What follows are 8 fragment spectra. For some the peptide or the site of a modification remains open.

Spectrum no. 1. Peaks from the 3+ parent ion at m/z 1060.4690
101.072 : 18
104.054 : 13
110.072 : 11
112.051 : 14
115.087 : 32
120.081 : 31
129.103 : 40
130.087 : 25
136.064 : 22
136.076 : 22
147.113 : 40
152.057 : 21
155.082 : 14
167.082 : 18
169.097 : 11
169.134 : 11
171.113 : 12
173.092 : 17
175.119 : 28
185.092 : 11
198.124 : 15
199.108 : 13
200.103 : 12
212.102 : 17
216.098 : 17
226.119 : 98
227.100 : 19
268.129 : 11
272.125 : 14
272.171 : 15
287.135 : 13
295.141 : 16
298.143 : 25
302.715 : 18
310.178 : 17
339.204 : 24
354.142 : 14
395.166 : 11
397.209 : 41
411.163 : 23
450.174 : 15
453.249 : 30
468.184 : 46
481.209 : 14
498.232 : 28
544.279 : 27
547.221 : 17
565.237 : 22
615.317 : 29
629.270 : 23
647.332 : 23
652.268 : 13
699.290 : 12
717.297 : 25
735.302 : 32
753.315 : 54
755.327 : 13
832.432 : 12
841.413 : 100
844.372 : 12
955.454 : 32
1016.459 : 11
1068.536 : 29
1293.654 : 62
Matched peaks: 101.07 -> Imm-Q, 104.05 -> Imm-M, 120.08 -> Imm-F, 129.10 -> y1-H2O, 130.09 -> y1-NH3, 136.08 -> Imm-Y, 147.11 -> y1, 199.11 -> y3(2+), 200.10 -> internal-GAA, 212.10 -> internal-GGP, 216.10 -> internal-GGT, 287.14 -> internal-TAN, 298.14 -> internal-PEA, 310.18 -> y2, 339.20 -> internal-PQL, 397.21 -> y3, 453.25 -> internal-PQLN, 498.23 -> internal-PGGTAN, 544.28 -> y4, 615.32 -> y5, 647.33 -> y11(2+), 841.41 -> y7, 955.45 -> y8, 1068.54 -> y9, 1293.65 -> y11
Possible peptides:
- STSGGGGPSTPGGTANMSGAAT[+79.9663]PQLNPEAFSYK at M+2, probability 25%
- STSGGGGPST[+79.9663]PGGTANMSGAATPQLNPEAFSYK at M+2, probability 20%
- STSGGGGPS[+79.9663]TPGGTANMSGAATPQLNPEAFSYK at M+2, probability 10%
- S[+79.9663]TSGGGGPSTPGGTANMSGAATPQLNPEAFSYK at M+2, probability 10%
Positional isomers that this scan does not fully resolve.

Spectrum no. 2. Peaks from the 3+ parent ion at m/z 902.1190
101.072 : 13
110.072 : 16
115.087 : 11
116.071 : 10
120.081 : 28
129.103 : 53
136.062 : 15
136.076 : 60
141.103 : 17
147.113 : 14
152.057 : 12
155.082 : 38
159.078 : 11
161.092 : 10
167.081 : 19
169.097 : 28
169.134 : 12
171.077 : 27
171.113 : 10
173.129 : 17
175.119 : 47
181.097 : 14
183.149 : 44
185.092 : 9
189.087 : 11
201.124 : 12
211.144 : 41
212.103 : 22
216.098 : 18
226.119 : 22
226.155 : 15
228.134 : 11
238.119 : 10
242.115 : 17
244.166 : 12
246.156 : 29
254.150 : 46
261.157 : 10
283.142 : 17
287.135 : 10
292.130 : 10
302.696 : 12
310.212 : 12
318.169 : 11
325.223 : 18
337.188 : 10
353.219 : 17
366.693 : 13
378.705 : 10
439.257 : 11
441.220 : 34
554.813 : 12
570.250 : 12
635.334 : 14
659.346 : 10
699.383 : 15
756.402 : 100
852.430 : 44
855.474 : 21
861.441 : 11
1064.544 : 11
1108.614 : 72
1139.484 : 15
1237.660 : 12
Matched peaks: 159.08 -> b2, 175.12 -> y1, 212.10 -> internal-PGG, 228.13 -> internal-GGI, 246.16 -> y2, 254.15 -> internal-PGV, 310.21 -> internal-PIV, 318.17 -> b7-H3PO4(2+), 353.22 -> internal-PGVV, 366.69 -> b8-H3PO4(2+), 378.71 -> y8(2+), 439.26 -> internal-PIVE, 441.22 -> b5-H3PO4, 554.81 -> y12(2+), 570.25 -> b11-H2O(2+), 635.33 -> b7-H3PO4, 659.35 -> y7, 756.40 -> y8, 855.47 -> y9, 1108.61 -> y12, 1139.48 -> b11-H2O, 1237.66 -> y13
Possible peptides:
- ASRGS[+79.9663]PPPPETPIVEPGVVPGGGIEAR at M+1, probability 80%
- AS[+79.9663]RGSPPPPETPIVEPGVVPGGGIEAR at M+1, probability 5%
Positional isomers that this scan does not fully resolve.

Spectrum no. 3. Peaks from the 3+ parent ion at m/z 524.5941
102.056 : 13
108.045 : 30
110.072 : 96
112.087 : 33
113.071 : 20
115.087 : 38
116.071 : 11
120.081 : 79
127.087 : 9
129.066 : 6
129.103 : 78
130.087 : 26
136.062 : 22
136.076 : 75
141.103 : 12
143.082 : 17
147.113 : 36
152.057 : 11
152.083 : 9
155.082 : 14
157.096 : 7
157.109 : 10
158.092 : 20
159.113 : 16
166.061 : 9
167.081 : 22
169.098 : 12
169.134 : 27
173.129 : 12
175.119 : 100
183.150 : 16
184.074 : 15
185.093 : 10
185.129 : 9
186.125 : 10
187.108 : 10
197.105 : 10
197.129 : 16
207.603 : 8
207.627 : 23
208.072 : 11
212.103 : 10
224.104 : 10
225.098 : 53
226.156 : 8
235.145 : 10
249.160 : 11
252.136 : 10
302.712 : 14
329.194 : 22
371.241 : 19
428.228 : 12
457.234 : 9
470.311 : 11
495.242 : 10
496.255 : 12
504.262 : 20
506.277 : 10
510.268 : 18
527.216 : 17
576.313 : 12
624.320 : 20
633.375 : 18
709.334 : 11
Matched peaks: 112.09 -> Imm-R-NH3, 136.08 -> Imm-Y, 157.11 -> y1-H2O, 158.09 -> y1-NH3, 175.12 -> y1, 186.13 -> y3(2+), 371.24 -> y3, 457.23 -> y7(2+), 470.31 -> y4, 527.22 -> b5-H2O, 633.38 -> y5
Possible peptides:
- RADSDLS[+79.9663]LYVPVR at M+1, probability 35%
- RADS[+79.9663]DLSLYVPVR at M+1, probability 10%
Positional isomers that this scan does not fully resolve.

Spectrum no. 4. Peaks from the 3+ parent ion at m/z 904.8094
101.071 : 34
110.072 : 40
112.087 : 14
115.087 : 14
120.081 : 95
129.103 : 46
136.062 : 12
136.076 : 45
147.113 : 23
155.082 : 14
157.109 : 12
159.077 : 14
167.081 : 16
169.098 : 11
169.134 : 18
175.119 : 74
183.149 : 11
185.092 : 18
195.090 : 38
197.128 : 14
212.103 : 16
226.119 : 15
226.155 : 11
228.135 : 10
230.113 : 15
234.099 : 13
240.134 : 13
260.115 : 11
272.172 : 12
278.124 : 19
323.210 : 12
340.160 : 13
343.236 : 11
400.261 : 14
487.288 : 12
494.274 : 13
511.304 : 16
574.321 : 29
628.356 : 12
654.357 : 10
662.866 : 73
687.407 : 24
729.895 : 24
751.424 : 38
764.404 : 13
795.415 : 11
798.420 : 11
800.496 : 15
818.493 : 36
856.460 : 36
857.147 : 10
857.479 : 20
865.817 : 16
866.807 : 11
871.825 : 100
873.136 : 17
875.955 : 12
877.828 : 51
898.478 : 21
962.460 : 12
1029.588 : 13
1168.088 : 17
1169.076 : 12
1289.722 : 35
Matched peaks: 112.09 -> Imm-R-NH3, 157.11 -> y1-H2O, 175.12 -> y1, 228.14 -> internal-GGI, 240.13 -> internal-PAA, 494.27 -> y5-NH3, 511.30 -> y5, 628.36 -> b13(2+), 662.87 -> b14-H3PO4(2+), 751.42 -> b8, 818.49 -> y8, 871.83 -> precursor-H3PO4(3+), 898.48 -> precursor-H2O(3+), 1289.72 -> y13
Possible peptides:
- RGPVGGINPPPGRS[+79.9663]PTTATPPLPPAAR at M+1, probability 60%

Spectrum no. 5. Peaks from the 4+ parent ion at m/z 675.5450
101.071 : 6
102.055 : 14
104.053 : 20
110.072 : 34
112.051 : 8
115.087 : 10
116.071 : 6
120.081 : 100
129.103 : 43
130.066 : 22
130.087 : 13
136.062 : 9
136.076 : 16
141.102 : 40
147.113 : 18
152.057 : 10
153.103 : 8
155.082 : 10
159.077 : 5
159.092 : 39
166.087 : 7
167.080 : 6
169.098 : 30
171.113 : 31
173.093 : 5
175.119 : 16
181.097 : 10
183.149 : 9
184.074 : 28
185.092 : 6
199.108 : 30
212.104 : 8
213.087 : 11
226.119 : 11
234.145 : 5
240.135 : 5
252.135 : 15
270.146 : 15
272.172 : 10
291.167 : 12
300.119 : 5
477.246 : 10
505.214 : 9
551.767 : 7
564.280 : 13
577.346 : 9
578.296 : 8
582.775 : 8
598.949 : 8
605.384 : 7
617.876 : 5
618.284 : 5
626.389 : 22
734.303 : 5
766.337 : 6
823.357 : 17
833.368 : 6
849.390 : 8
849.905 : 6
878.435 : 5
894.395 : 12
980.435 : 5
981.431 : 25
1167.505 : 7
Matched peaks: 110.07 -> Imm-H, 120.08 -> Imm-F, 129.10 -> y1-H2O, 130.09 -> y1-NH3, 141.10 -> internal-PA-CO, 147.11 -> y1, 159.08 -> internal-SA, 159.09 -> Imm-W, 169.10 -> internal-PA, 171.11 -> a2, 181.10 -> b2-H2O, 185.09 -> internal-PD-CO, 199.11 -> b2, 213.09 -> internal-PD, 234.15 -> y2, 252.14 -> b3-H2O, 270.15 -> b3, 291.17 -> y3, 477.25 -> y4, 564.28 -> y5, 582.78 -> b12-H3PO4(2+), 766.34 -> y7, 823.36 -> y8, 894.40 -> y9, 981.43 -> y10, 1167.51 -> y11
Possible peptides:
- TPAPDS[+79.9663]FGHGSKTPAWSAGSDSWGSK at M+1, probability 40%
- TPAPDSFGHGS[+79.9663]KTPAWSAGSDSWGSK at M+1, probability 30%
- TPAPDSFGHGSKT[+79.9663]PAWSAGSDSWGSK at M+1, probability 25%
Positional isomers that this scan does not fully resolve.

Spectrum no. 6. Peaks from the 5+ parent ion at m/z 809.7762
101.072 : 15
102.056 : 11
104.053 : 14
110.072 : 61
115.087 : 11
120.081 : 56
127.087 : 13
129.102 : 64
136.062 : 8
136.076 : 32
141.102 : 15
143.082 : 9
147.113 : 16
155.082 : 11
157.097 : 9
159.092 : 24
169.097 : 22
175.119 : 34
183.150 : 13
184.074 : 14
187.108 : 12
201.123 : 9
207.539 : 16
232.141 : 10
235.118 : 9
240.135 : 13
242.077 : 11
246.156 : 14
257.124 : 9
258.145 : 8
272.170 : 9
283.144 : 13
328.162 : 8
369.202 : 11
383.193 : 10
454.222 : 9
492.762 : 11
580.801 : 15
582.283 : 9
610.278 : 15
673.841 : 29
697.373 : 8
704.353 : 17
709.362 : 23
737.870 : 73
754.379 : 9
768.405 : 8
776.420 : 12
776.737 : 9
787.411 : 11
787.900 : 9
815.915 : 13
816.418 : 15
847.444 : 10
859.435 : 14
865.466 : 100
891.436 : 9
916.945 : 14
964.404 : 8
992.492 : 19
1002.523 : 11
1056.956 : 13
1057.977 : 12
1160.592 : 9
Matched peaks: 102.06 -> Imm-E, 104.05 -> Imm-M, 110.07 -> Imm-H, 115.09 -> internal-AA-CO, 120.08 -> Imm-F, 129.10 -> internal-GV-CO, 141.10 -> internal-PA-CO, 143.08 -> internal-AA, 157.10 -> internal-GV, 159.09 -> Imm-W, 169.10 -> internal-PA, 175.12 -> y1, 232.14 -> y2, 235.12 -> internal-HP, 240.14 -> b2-H2O, 258.15 -> b2, 369.20 -> y3, 383.19 -> internal-PSTP, 492.76 -> y10-H2O(2+), 580.80 -> y12(2+), 673.84 -> y13(2+), 697.37 -> y7, 709.36 -> y14(2+), 737.87 -> y15(2+), 768.41 -> y8, 787.41 -> y16(2+), 815.92 -> y17(2+), 816.42 -> y17(2+) 13C, 847.44 -> y9-H2O, 859.44 -> y18(2+), 865.47 -> y9, 916.95 -> y19(2+), 964.40 -> b18-NH3(2+), 1002.52 -> y10, 1056.96 -> b20(2+), 1160.59 -> y12
Possible peptides:
- KESFASTSMS[+79.9663]PTTSHPSTPAVDSGVGAWGTHPAASAVHGR at M+1, probability 35%
- KES[+79.9663]FASTSMSPTTSHPSTPAVDSGVGAWGTHPAASAVHGR at M+1, probability 10%
- KESFAS[+79.9663]TSMSPTTSHPSTPAVDSGVGAWGTHPAASAVHGR at M+1, probability 10%
- KESFASTSMSPTTSHPST[+79.9663]PAVDSGVGAWGTHPAASAVHGR at M+1, probability 10%
Positional isomers that this scan does not fully resolve.

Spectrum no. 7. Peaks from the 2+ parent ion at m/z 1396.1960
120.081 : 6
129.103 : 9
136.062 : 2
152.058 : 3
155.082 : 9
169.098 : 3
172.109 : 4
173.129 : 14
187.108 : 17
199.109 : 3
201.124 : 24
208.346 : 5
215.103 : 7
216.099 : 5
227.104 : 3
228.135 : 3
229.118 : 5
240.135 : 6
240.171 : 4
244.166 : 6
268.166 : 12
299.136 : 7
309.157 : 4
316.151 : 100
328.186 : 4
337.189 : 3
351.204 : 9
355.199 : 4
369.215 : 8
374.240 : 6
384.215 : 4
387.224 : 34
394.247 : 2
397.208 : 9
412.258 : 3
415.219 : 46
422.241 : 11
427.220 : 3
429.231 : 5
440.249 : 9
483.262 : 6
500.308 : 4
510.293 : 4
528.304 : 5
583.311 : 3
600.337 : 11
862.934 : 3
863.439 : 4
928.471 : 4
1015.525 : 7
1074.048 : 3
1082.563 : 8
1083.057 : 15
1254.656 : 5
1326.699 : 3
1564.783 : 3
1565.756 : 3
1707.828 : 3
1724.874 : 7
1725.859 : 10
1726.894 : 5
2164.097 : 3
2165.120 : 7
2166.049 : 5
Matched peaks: 155.08 -> internal-PG, 169.10 -> internal-AP, 173.13 -> a2, 187.11 -> internal-DV-CO, 199.11 -> internal-PE-CO, 201.12 -> b2, 215.10 -> internal-DV, 227.10 -> internal-PE, 228.14 -> y2-H2O, 229.12 -> y2-NH3, 268.17 -> internal-IPG, 299.14 -> internal-PNS, 316.15 -> b3, 328.19 -> internal-LDV, 337.19 -> internal-PEK-H2O, 355.20 -> internal-PEK, 369.22 -> internal-PGLT, 374.24 -> y3, 387.22 -> a4, 397.21 -> b4-H2O, 415.22 -> b4, 440.25 -> internal-PGLTA, 500.31 -> a5, 510.29 -> b5-H2O, 528.30 -> b5, 583.31 -> y5-NH3, 600.34 -> y5, 862.93 -> y17-H3PO4(2+), 863.44 -> y17-H3PO4(2+) 13C, 1015.53 -> y9, 1082.56 -> y22-H3PO4(2+), 1083.06 -> y22-H3PO4(2+) 13C, 1254.66 -> y12-H3PO4, 1724.87 -> y17-H3PO4, 2164.10 -> y22-H3PO4
Possible peptides:
- SLDVIPGLTAPNSTAGS[+79.9663]ISGRDPEKQV at M+2, probability 70%
- SLDVIPGLTAPNS[+79.9663]TAGSISGRDPEKQV at M+2, probability 5%
- SLDVIPGLTAPNSTAGSIS[+79.9663]GRDPEKQV at M+2, probability 5%
- SLDVIPGLTAPNST[+79.9663]AGSISGRDPEKQV at M+2, probability 5%
Positional isomers that this scan does not fully resolve.

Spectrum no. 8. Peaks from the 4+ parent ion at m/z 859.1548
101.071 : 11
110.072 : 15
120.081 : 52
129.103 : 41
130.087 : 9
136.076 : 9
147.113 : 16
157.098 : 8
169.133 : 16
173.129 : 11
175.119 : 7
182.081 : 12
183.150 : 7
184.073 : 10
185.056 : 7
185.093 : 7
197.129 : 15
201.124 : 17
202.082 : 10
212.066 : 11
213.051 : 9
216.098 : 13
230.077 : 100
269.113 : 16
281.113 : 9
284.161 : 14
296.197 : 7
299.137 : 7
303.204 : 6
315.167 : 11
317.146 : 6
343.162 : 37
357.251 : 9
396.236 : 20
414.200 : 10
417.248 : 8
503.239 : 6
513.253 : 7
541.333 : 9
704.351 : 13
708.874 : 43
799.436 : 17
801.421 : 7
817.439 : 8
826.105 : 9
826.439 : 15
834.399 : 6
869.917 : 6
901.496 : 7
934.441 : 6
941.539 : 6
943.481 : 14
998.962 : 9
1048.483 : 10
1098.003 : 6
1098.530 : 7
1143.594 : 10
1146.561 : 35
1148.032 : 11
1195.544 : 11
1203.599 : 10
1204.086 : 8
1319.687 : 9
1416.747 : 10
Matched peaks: 101.07 -> Imm-Q, 110.07 -> Imm-H, 175.12 -> y1, 202.08 -> a2, 212.07 -> b2-H2O, 213.05 -> b2-NH3, 230.08 -> b2, 296.20 -> internal-PVV, 299.14 -> internal-SQT-H2O, 315.17 -> a3, 317.15 -> internal-SQT, 343.16 -> b3, 414.20 -> b4, 513.25 -> y4, 869.92 -> y16-H3PO4(2+), 934.44 -> y17-H3PO4(2+), 998.96 -> y18-H3PO4(2+), 1048.48 -> y19-H3PO4(2+), 1098.53 -> y9, 1146.56 -> y21-H3PO4(2+), 1195.54 -> y21(2+)
Possible peptides:
- DNIASQTSILPVVEEAAEGRSS[+79.9663]TEQQVHNSR at M+1, probability 45%
- DNIASQTSILPVVEEAAEGRS[+79.9663]STEQQVHNSR at M+1, probability 40%
Positional isomers that this scan does not fully resolve.

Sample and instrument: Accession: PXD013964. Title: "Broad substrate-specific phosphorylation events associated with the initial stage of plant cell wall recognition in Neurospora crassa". The sample is from Neurospora crassa. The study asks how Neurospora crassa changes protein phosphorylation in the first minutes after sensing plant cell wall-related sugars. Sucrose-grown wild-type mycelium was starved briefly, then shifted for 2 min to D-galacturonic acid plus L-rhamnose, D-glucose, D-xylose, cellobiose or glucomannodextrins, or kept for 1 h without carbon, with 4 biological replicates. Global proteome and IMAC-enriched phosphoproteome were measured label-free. Digest: trypsin. Which instrument? Q Exactive.